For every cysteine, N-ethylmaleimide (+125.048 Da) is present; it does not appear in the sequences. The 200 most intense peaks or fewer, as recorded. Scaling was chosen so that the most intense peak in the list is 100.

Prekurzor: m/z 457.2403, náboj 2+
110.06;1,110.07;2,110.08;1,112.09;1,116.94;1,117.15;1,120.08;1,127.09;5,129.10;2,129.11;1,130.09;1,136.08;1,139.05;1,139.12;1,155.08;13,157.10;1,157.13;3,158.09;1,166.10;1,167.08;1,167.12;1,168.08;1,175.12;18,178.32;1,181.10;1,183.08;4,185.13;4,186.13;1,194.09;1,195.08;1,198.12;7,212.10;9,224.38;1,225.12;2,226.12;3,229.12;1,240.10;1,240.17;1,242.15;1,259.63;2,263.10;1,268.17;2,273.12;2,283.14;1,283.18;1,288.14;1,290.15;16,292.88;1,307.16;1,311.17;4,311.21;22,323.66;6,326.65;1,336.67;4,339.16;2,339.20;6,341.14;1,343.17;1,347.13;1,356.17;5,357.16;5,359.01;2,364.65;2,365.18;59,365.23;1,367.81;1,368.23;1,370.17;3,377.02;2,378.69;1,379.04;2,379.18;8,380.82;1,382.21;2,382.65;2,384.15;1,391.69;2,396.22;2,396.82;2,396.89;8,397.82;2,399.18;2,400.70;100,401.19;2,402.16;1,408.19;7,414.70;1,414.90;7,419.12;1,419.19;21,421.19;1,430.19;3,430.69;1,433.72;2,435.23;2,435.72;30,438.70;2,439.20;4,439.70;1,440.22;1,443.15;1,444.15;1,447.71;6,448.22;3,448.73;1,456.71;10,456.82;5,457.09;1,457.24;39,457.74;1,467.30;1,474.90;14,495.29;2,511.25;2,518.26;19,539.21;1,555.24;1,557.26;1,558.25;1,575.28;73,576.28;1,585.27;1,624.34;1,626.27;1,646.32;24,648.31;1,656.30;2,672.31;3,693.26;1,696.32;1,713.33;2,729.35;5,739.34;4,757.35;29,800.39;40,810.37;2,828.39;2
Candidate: LAT(-18.01)AGVEDR [fairly high, 90%]
Formula: C38H64N12O14
Calculated mass: 912.4665 Da
Error: -0.5 ppm
Peak labels:
175.12: y1
290.15: y2
419.19: y3
518.26: y4
259.63: y4 2+
575.28: y5
288.14: y5 2+
646.32: y6
323.66: y6 2+
729.35: y7
365.18: y7 2+
800.39: y8
400.70: y8 2+
185.13: b2
268.17: b3
339.20: b4
396.22: b5
495.29: b6
624.34: b7
158.09: y1-NH3
273.12: y2-NH3
402.16: y3-NH3
557.26: y5-H2O
558.25: y5-NH3
356.17: y7-H2O 2+
391.69: y8-H2O 2+
167.12: b2-H2O
157.13: a2
240.17: a3
311.21: a4
368.23: a5
467.30: a6
448.73: precursor-NH3 2+
457.24: precursor 2+
127.09: int(AT(-18.01)-CO)
129.10: int(GV-CO)
155.08: int(AT(-18.01))
157.10: int(GV)
194.09: int(T(-18.01)AG-H2O)
212.10: int(T(-18.01)AG)
226.12: int(AT(-18.01)A)
229.12: int(VE)
283.14: int(AT(-18.01)AG)
311.17: int(T(-18.01)AGV)
112.09: imm(R-NH3)
457.74: precursor 2+ isotope
576.28: y5 isotope

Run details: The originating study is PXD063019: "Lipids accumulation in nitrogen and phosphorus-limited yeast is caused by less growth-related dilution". The study covers Yarrowia lipolytica and Rhodotorula toruloides. Proteins were cut into peptides with trypsin. Fragmentation technique: HCD.